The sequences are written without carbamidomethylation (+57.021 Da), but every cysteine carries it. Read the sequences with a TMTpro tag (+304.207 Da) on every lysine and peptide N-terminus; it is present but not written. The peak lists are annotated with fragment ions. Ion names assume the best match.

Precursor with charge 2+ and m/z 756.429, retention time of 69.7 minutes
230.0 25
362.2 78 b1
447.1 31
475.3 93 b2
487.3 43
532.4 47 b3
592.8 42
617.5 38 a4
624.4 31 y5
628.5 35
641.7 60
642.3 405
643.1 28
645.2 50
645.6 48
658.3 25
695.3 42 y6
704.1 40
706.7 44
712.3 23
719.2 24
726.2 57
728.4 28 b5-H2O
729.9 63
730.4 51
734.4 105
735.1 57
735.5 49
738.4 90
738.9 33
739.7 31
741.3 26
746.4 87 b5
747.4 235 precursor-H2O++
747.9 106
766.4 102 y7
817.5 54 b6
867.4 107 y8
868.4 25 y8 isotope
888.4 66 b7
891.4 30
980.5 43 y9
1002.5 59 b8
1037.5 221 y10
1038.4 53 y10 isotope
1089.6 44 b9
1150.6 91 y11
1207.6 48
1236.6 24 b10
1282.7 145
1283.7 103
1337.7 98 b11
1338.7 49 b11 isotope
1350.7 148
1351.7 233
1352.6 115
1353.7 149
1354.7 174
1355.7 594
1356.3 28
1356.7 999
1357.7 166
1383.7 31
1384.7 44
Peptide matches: {"GLGLTAANSFTR": 0.99}
Theoretical neutral mass: 1510.8428 Da
Intensity explained: 27%
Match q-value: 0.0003
Stretches of unproven order: none

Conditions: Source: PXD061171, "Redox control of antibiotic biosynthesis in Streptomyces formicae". The sample material stems from Streptomyces formicae. The digestion used trypsin. The instrument in this experiment was Orbitrap Eclipse; ions were fragmented by CID. The fragment scans are low resolution (about ±0.5 m/z).